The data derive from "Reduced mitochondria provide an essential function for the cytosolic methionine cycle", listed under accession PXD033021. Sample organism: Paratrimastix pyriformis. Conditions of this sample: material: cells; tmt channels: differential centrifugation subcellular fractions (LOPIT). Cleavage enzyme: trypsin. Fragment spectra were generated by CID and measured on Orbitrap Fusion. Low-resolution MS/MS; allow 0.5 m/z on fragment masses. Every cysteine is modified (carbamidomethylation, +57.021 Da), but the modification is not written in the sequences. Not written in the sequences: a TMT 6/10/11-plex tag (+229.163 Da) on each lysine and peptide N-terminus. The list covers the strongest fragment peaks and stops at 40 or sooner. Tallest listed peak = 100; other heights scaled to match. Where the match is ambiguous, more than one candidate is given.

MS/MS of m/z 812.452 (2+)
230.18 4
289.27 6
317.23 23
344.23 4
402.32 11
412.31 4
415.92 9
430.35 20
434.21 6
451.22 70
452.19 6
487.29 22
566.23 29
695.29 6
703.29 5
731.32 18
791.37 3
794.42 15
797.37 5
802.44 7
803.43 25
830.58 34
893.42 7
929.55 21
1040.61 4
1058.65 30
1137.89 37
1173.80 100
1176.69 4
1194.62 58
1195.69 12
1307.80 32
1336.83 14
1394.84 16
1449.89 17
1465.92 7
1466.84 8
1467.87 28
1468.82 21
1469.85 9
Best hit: SIGPFVVEDYIR - high, 99%
Calculated mass: 1622.8871 Da | Cleavages seen: 10 of 11 | Residues whose order the peaks leave open: P4-F5
Identified fragments:
230.18 4 unknown
289.27 6 a1
317.23 23 b1
344.23 4 unknown
402.32 11 a2
412.31 4 b2-H2O
415.92 9 unknown
430.35 20 b2
434.21 6 y3-NH3
451.22 70 y3
452.19 6 y3+i
487.29 22 b3
566.23 29 y4
695.29 6 y5
703.29 5 a5
731.32 18 b5
791.37 3 unknown
794.42 15 y6
797.37 5 unknown
802.44 7 a6
803.43 25 precursor-H2O^2
830.58 34 b6
893.42 7 y7
929.55 21 b7
1040.61 4 unknown
1058.65 30 b8
1137.89 37 y9
1173.80 100 b9
1176.69 4 y10-H2O
1194.62 58 y10
1195.69 12 y10+i
1307.80 32 y11
1336.83 14 b10
1394.84 16 unknown
1449.89 17 b11
1465.92 7 unknown
1466.84 8 unknown
1467.87 28 unknown
1468.82 21 unknown
1469.85 9 unknown